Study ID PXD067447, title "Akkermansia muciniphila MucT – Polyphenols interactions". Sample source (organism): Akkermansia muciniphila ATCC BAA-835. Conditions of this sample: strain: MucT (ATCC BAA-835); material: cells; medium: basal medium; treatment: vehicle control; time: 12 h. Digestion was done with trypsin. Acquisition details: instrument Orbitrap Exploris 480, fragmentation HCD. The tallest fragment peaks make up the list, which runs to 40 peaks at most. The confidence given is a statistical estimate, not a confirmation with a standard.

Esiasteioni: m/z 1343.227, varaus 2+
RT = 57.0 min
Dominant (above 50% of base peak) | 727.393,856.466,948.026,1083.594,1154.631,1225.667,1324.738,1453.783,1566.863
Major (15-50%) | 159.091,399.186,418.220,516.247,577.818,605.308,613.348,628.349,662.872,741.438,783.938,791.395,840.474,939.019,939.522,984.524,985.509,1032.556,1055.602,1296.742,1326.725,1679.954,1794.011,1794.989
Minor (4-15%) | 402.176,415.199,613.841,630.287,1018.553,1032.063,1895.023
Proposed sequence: NFRPIIDQVAAVEILNTWLDSTLG
Conf.: 0.90
Alternative assignments: none in contention
Theoretical neutral mass: 2684.4174 Da; Matched intensity: 87%; Bond coverage: 15 of 23; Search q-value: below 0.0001; Organism: Akkermansia muciniphila; Measured neutral mass: 2684.439 Da
Annotated peaks:
ion	m/z
y6	605.308
y7 +W	791.395
b3 +NFR	418.220
b5 +PI	628.349
b6 +I	741.438
b7 +D	856.466
b8 +Q	984.524
b9 +V	1083.594
b10 +A	1154.631
b11 +A	1225.667
b12 +V	1324.738
b12++	662.872
b13 +E	1453.783
b13++	727.393
b14 +I	1566.863
b14++	783.938
b15 +L	1679.954
b15++	840.474
b16 +N	1794.011
b17 +T	1895.023
b17++	948.026
b17-H2O++	939.019
b17-NH3++	939.522
b18-H2O++	1032.063
b18-NH3++	1032.556
a9	1055.602
a12	1296.742
int(NTW)	402.176
int(WLD)	415.199
int(TWLD)	516.247
imm W	159.091